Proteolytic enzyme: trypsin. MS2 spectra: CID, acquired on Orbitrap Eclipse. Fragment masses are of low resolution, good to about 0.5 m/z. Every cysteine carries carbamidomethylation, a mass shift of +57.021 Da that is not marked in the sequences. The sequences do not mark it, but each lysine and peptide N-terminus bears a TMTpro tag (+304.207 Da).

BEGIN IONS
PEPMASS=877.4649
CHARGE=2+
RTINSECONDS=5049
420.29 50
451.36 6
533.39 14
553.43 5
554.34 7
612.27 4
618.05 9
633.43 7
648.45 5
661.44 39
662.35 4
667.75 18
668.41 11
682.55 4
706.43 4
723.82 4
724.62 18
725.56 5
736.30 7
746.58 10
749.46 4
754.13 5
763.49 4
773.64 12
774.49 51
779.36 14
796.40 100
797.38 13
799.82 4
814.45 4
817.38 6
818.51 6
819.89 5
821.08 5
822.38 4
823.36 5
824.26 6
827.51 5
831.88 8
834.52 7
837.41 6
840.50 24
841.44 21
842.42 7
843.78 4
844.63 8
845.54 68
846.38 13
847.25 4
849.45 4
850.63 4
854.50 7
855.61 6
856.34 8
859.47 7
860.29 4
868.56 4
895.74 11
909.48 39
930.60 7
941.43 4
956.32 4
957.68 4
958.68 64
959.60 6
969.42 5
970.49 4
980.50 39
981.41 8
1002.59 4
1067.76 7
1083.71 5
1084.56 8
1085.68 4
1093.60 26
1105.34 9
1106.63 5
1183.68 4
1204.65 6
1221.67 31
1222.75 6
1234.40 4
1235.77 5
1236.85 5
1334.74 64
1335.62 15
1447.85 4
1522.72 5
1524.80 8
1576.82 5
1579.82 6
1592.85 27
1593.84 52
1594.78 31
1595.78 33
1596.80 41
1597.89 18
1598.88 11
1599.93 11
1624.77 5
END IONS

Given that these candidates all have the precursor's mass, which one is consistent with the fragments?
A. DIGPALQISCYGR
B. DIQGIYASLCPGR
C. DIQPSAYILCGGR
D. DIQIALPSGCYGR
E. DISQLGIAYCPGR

Option D: DIQIALPSGCYGR.

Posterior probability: 0.99
What each peak is:
- y5, 612.27
- y7, 796.40
- y8, 909.48
- y9, 980.50
- y10, 1093.60
- y11, 1221.67
- y12, 1334.74
- y12(2+), 667.75
- b1, 420.29
- b2, 533.39
- b3, 661.44
- b4, 774.49
- b5, 845.54
- b6, 958.68
- b12, 1579.82
- y7-NH3, 779.36
- y11-NH3, 1204.65
- b5-H2O, 827.51
- a3, 633.43
- a4, 746.58
- a6, 930.60
- prec-H2O(2+), 868.56
- b3 isotope, 662.35
- y7 isotope, 797.38
- b5 isotope, 846.38
- b6 isotope, 959.60
- y9 isotope, 981.41
- y11 isotope, 1222.75
- y12 isotope, 1335.62